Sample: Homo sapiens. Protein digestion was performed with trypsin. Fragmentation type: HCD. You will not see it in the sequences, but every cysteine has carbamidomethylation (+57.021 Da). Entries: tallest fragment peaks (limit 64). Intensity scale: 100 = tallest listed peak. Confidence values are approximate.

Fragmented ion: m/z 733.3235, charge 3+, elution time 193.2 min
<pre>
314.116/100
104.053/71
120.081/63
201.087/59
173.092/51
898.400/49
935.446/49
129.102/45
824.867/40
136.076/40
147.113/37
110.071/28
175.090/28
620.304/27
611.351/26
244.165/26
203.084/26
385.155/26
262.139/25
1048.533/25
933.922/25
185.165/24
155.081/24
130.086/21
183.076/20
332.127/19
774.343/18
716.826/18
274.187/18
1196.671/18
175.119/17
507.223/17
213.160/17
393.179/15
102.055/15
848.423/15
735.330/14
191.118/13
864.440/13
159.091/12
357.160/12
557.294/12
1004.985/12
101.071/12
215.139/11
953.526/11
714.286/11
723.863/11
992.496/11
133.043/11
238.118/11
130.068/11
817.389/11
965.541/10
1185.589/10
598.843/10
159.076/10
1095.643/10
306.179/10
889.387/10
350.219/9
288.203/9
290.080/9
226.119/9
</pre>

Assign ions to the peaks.
a(1) 102.06, Imm-M 104.05, Imm-H 110.07, Imm-F 120.08, y(1)-18 129.10, y(1)-17 130.09, Imm-C(cam) 133.04, y(1) 147.11, a(2) 173.09, AM-28 internal 175.09, b(2)-18 183.08, b(2) 201.09, AM internal 203.08, y(2) 262.14, b(3)-18 314.12, b(3) 332.13, b(4)-18 385.16, y(3) 393.18, y(4) 507.22, y(5) 620.30, y(12)^2 716.83, y(6) 735.33, y(13)^2 774.34, y(14)^2 824.87, y(7) 848.42, y(15)-18^2 889.39, y(15)^2 898.40, y(16)^2 933.92, y(8) 935.45, y(9) 1048.53, y(10) 1185.59

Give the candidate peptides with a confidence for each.
EAMAFTDCSHLSLDLNMDK, very strong, 99%